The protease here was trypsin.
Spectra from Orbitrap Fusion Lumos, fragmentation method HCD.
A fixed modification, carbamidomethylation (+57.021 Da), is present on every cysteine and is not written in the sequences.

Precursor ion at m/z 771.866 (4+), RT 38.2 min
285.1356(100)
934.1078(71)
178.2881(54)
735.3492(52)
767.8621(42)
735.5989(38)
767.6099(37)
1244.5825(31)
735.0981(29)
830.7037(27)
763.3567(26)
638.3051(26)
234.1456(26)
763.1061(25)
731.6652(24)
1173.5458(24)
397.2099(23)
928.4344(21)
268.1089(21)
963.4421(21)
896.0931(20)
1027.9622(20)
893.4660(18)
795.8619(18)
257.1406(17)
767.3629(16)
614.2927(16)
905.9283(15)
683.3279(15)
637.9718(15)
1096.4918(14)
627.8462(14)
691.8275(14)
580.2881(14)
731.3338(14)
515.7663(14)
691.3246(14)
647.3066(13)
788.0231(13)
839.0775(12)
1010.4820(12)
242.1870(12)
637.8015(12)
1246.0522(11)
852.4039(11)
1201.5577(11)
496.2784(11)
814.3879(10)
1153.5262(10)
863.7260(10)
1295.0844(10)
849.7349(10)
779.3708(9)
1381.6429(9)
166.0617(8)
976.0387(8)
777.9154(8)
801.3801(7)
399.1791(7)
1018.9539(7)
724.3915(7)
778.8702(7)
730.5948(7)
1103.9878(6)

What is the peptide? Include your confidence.
FHNGNLPLHEN[+0.9840]GMQIHAYNGDEVVYSK
Reliability: 99%

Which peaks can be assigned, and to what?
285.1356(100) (b2)
934.1078(71) (y25(3+))
178.2881(54) (n/a)
735.3492(52) (y26(4+) 13C)
767.8621(42) (precursor-NH3(4+) 13C)
735.5989(38) (y26(4+) 13C2)
767.6099(37) (precursor-NH3(4+))
1244.5825(31) (y11)
735.0981(29) (y26(4+))
830.7037(27) (b22(3+))
763.3567(26) (b7-NH3)
638.3051(26) (b17(3+) 13C)
234.1456(26) (y2)
763.1061(25) (n/a)
731.6652(24) (y19(3+) 13C)
1173.5458(24) (y10)
397.2099(23) (y3)
928.4344(21) (n/a)
268.1089(21) (n/a)
963.4421(21) (y17(2+))
896.0931(20) (y24(3+))
1027.9622(20) (y18(2+))
893.4660(18) (b8)
795.8619(18) (b14(2+))
257.1406(17) (a2)
767.3629(16) (precursor-H2O(4+))
614.2927(16) (b16(3+))
905.9283(15) (y16(2+))
683.3279(15) (b6)
637.9718(15) (b17(3+))
1096.4918(14) (y19(2+))
627.8462(14) (n/a)
691.8275(14) (y12(2+) 13C)
580.2881(14) (b10(2+))
731.3338(14) (y19(3+))
515.7663(14) (b9(2+))
691.3246(14) (y12(2+))
647.3066(13) (n/a)
788.0231(13) (n/a)
839.0775(12) (y22(3+))
1010.4820(12) (y9)
242.1870(12) (n/a)
637.8015(12) (b11(2+))
1246.0522(11) (n/a)
852.4039(11) (b15(2+))
1201.5577(11) (y21(2+))
496.2784(11) (y4)
814.3879(10) (n/a)
1153.5262(10) (n/a)
863.7260(10) (b23(3+))
1295.0844(10) (b23(2+))
849.7349(10) (n/a)
779.3708(9) (n/a)
1381.6429(9) (y12)
166.0617(8) (n/a)
976.0387(8) (n/a)
777.9154(8) (n/a)
801.3801(7) (y21(3+))
399.1791(7) (b3)
1018.9539(7) (y18-H2O(2+))
724.3915(7) (y6)
778.8702(7) (n/a)
730.5948(7) (n/a)
1103.9878(6) (n/a)